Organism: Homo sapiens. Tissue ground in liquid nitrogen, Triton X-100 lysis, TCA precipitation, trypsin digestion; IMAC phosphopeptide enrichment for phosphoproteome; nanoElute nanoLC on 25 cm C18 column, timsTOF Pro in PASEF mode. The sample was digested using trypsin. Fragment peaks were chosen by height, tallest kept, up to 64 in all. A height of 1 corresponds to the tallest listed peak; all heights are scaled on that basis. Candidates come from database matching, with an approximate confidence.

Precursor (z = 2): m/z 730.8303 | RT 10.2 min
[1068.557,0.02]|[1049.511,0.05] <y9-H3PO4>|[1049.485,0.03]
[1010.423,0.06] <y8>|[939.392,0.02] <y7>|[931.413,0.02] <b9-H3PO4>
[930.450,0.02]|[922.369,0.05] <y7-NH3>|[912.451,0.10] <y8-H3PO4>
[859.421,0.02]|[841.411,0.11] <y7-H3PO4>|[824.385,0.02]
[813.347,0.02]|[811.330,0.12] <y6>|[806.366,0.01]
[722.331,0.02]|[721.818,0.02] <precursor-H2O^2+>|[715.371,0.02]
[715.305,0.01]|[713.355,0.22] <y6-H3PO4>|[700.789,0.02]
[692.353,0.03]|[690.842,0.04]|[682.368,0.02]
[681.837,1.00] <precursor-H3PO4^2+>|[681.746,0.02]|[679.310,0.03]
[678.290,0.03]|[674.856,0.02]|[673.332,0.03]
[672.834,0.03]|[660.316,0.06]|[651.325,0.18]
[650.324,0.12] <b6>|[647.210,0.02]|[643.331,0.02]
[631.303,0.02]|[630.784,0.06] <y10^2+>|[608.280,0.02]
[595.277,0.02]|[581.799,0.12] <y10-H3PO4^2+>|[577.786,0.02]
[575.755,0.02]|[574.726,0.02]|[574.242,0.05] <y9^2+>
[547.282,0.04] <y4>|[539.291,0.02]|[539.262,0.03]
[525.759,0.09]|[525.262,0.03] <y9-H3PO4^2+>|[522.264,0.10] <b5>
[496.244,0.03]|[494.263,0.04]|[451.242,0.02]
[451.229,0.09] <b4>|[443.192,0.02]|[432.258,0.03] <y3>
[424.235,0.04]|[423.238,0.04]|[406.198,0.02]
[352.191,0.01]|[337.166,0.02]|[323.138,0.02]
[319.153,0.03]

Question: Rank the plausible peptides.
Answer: AEIHAQPS(ph)DKER - 0.99